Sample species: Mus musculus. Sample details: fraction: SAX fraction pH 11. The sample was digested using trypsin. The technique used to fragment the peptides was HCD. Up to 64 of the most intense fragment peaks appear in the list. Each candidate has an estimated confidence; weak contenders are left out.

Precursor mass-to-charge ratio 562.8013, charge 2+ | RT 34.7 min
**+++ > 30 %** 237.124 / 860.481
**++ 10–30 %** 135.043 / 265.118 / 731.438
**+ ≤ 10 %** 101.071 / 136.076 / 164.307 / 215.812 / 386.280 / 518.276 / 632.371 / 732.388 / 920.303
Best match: TYEVSLREK (high, 90%)
Error: +0.6 ppm; Backbone bonds with an ion: 3 of 8; Source protein: DNA damage-binding protein 1 (Ddb1, Q3U1J4); Precursor neutral mass: 1123.588 Da; Order taken from the database: T1-Y2, S5-K9
Matched peaks:
- 136.076: Y immonium
- 237.124: a2
- 265.118: b2
- 632.371: y5
- 731.438: y6
- 860.481: y7